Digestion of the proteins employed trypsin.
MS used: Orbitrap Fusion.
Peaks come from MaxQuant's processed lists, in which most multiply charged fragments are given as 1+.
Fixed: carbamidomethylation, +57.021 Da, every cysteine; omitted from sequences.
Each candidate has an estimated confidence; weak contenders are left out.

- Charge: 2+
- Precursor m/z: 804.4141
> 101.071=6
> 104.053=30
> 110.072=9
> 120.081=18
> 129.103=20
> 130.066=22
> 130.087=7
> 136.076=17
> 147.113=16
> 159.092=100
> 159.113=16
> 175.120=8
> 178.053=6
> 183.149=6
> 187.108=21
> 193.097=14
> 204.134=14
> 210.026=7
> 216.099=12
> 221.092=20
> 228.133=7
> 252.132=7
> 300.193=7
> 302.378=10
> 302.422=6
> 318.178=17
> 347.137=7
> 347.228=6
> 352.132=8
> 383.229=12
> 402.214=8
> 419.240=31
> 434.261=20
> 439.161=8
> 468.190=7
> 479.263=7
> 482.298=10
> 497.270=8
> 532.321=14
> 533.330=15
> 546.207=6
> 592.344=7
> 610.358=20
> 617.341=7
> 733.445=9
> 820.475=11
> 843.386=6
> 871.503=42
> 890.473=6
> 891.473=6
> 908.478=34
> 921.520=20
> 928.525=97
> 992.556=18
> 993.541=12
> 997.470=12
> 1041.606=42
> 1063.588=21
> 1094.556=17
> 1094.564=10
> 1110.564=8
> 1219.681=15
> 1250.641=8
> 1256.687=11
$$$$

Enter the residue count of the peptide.
14 residues.

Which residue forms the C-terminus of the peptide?
It is arginine (R).

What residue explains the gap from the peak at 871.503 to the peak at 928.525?
The gap equals 57.022 and corresponds to glycine (G), which has a residue mass of 57.021.

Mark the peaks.
175.12 -> y1+ +R | 419.24 -> y3+ +PF | 532.32 -> y4+ +I | 871.50 -> y7+ +PIE | 928.53 -> y8+ +G | 1041.61 -> y9+ +L | 1256.69 -> y11+ +SQ | 221.09 -> b2+ +GY | 352.13 -> b3+ +M | 439.16 -> b4+ +S | 402.21 -> y3-NH3+ | 193.10 -> a2+ | 347.14 -> internal-MSQ | 101.07 -> Q immonium | 104.05 -> M immonium | 120.08 -> F immonium | 136.08 -> Y immonium

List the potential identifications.
GYMSQLGPIEIPFR 99%

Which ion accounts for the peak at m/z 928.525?
The ion y8+ gives the peak at m/z 928.525; it corresponds to the last 8 residues (GPIEIPFR), charge 1+.

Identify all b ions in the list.
b2, b3 and b4.